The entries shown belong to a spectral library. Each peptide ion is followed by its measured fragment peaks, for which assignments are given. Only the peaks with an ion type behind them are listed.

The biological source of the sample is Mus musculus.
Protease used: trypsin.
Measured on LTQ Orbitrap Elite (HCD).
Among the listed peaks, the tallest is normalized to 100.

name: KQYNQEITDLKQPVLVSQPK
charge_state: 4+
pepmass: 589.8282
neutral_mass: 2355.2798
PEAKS
mz:120.080 int:25 b2-H2O²⁺;
mz:129.102 int:55 y1-H2O;
mz:136.075 int:19 imm Y;
mz:226.155 int:8 y2-H2O;
mz:240.134 int:10 b2-NH3;
mz:242.187 int:8 int(LK);
mz:244.165 int:49 y2;
mz:330.167 int:8 int(ITD);
mz:355.197 int:7 y3-NH3;
mz:387.676 int:11 b6-NH3²⁺;
mz:396.189 int:10 b6²⁺;
mz:420.223 int:7 b3;
mz:459.256 int:43 y4;
mz:558.324 int:42 y5;
mz:645.299 int:8 b5-NH3;
mz:662.325 int:19 b5;
mz:671.408 int:100 y6;
mz:681.362 int:8 b11²⁺;
mz:726.924 int:29 y13²⁺;
mz:736.380 int:12 b12-H2O²⁺;
mz:736.878 int:19 b12-NH3²⁺;
mz:737.393 int:8 b19³⁺;
mz:745.385 int:36 b12²⁺;
mz:774.335 int:9 b6-NH3;
mz:791.367 int:40 b6;
mz:867.528 int:45 y8;
mz:995.587 int:12 y9;
mz:1233.603 int:10 b10
Match confidence: almost certain

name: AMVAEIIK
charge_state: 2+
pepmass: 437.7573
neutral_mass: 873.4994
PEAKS
mz:129.102 int:22 y1-H2O;
mz:130.086 int:7 y1-NH3;
mz:143.118 int:11 int(VA-CO);
mz:147.113 int:19 y1;
mz:171.113 int:15 int(VA);
mz:173.092 int:8 int(AE-CO);
mz:175.090 int:99 a2;
mz:199.181 int:14 int(II-CO);
mz:201.087 int:7 int(AE);
mz:203.085 int:38 b2;
mz:215.139 int:4 int(EI-CO);
mz:227.176 int:5 int(II);
mz:243.135 int:4 int(EI);
mz:260.197 int:24 y2;
mz:300.156 int:28 int(VAE);
mz:302.154 int:5 b3;
mz:314.172 int:18 int(AEI);
mz:373.282 int:11 y3;
mz:413.240 int:27 int(VAEI);
mz:427.256 int:5 int(AEII);
mz:502.322 int:15 y4;
mz:573.361 int:55 y5;
mz:672.430 int:100 y6;
mz:803.468 int:8 y7
Match confidence: almost certain

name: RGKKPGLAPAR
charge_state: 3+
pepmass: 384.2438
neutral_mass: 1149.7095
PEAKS
mz:141.102 int:34 int(AP-CO);
mz:155.082 int:23 int(PG);
mz:157.108 int:8 y1-H2O;
mz:158.093 int:9 y1-NH3;
mz:169.097 int:21 int(AP);
mz:172.108 int:16 y3²⁺;
mz:175.119 int:65 y1;
mz:186.124 int:11 int(GK);
mz:197.104 int:7 b2-NH3;
mz:226.658 int:11 b4-H2O²⁺;
mz:235.664 int:22 b4²⁺;
mz:257.198 int:11 int(KK);
mz:268.166 int:16 int(PGL);
mz:284.190 int:24 b5²⁺;
mz:312.701 int:18 b6²⁺;
mz:325.199 int:15 b3-NH3;
mz:326.183 int:13 y3-NH3;
mz:339.204 int:10 int(PGLA);
mz:341.206 int:90 y7²⁺;
mz:342.223 int:22 b3;
mz:343.210 int:93 y3;
mz:360.731 int:9 b7-NH3²⁺;
mz:369.243 int:49 b7²⁺;
mz:378.240 int:7 prec-H2O³⁺;
mz:378.569 int:32 prec-NH3³⁺;
mz:404.762 int:54 b8²⁺;
mz:414.247 int:92 y4;
mz:452.309 int:7 b4-H2O;
mz:470.321 int:91 b4;
mz:488.807 int:13 b10²⁺;
mz:497.812 int:7 y10²⁺;
mz:527.329 int:57 y5;
mz:584.352 int:100 y6;
mz:624.394 int:8 b6;
mz:681.405 int:52 y7
Match confidence: almost certain

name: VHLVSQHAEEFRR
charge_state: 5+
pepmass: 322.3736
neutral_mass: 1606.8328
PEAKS
mz:120.081 int:26 imm F;
mz:158.092 int:16 y1-NH3;
mz:175.119 int:100 y1;
mz:237.135 int:66 b2;
mz:239.648 int:38 y3²⁺;
mz:315.496 int:22 y7³⁺;
mz:350.220 int:43 b3;
mz:368.692 int:15 y5²⁺;
mz:404.211 int:51 y6²⁺;
mz:472.740 int:50 y7²⁺;
mz:528.259 int:10 y8-NH3²⁺
Match confidence: almost certain